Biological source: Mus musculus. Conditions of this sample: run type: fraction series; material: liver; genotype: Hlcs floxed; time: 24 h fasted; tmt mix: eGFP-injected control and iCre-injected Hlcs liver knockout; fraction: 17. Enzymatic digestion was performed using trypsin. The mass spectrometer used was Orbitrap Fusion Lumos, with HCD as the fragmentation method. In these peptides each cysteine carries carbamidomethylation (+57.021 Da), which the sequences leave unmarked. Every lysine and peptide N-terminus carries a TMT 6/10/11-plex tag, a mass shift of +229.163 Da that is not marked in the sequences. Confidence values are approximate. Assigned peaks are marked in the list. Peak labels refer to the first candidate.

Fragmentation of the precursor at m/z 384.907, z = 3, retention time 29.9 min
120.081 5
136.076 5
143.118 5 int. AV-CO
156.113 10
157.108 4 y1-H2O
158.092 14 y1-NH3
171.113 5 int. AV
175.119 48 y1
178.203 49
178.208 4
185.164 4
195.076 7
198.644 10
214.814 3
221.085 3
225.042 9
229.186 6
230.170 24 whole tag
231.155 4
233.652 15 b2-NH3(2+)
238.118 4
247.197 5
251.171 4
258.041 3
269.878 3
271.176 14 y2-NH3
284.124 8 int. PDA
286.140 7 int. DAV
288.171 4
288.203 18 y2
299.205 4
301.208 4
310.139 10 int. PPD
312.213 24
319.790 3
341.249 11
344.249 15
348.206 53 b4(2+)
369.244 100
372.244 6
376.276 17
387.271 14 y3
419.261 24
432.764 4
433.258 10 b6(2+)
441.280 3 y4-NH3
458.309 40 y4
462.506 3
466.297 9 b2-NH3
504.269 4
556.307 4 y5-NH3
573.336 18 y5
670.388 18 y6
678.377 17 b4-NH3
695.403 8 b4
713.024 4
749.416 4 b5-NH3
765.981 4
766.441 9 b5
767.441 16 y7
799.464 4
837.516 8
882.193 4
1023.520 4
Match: RPPDAVLR
How sure: 99%
Close rivals: nothing close
Modifications: only the fixed ones
Elemental formula: C48[13C]4H90N15[15N]O13
Source protein: Peroxisomal multifunctional enzyme type 2 (Hsd17b4, P51660)
Protein's organism: Mus musculus
Cleavage: one end was not made by the enzyme
Stretches of unproven order: none